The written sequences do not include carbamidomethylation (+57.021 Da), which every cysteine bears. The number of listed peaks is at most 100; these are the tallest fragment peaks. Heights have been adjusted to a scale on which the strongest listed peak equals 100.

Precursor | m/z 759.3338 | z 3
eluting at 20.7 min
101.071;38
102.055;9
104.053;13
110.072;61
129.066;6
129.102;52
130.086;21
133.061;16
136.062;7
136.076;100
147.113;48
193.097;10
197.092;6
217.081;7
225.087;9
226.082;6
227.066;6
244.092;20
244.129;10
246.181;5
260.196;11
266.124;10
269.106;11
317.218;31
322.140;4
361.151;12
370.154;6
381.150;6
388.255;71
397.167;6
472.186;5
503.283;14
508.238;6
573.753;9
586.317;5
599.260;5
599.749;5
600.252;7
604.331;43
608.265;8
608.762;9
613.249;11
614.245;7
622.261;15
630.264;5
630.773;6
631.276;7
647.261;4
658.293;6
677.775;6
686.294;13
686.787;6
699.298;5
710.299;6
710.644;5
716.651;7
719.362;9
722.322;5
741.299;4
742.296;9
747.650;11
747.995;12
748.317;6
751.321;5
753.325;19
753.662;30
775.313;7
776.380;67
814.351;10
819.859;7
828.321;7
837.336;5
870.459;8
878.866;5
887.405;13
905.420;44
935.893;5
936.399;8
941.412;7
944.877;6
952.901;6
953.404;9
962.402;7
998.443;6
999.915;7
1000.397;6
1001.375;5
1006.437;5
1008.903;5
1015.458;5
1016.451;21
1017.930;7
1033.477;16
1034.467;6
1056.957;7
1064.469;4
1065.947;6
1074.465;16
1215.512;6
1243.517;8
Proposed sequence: KDQGGYTMHQD[Dehydrated]QEGDTDAGLK [good, 85%]
Modified residues: dehydration on D11
Chemical formula: C93H142N28O37S
Precursor error: -0.7 ppm
Backbone bonds with an ion: 14 of 20
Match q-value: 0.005
Protein's organism: Homo sapiens
Observed mass: 2274.980 Da
Interpreted peaks:
101.071: Q immonium
102.055: E immonium
104.053: M immonium
110.072: H immonium
129.066: int AG
129.102: y1-H2O
130.086: y1-NH3
136.076: Y immonium
147.113: y1
217.081: int DT
226.082: int QD[Dehydrated]
244.092: int DQ
244.129: b2
260.196: y2
266.124: int HQ
269.106: int MH
317.218: y3
322.140: int GYT
370.154: int TMH
388.255: y4
397.167: int MHQ
503.283: y5
508.238: y10-H2O^2+
573.753: b10^2+
586.317: y6-H2O
604.331: y6
613.249: b11-H2O^2+
622.261: b11^2+
631.276: b6-H2O
677.775: b12-NH3^2+
686.294: b12^2+
719.362: y7
742.296: b13-NH3^2+
753.325: precursor-H2O^3+
753.662: precursor-NH3^3+
776.380: y8
814.351: y15^2+
828.321: b15-NH3^2+
887.405: y9-H2O
905.420: y9
944.877: b17^2+
952.901: y18^2+
953.404: y18^2+ isotope
1000.397: b19-NH3^2+
1008.903: b19^2+
1015.458: y10-H2O
1016.451: y10-NH3
1033.477: y10
1065.947: y20-NH3^2+
1243.517: b11

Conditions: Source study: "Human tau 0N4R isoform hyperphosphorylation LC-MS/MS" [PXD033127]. The sample derives from Homo sapiens. Experimental condition: material: recombinant tau 0N4R protein; genotype: wild type tau; treatment: PKA then GSK-3beta phosphorylation. Peptides were generated by digestion with trypsin. Spectrometer: Q Exactive.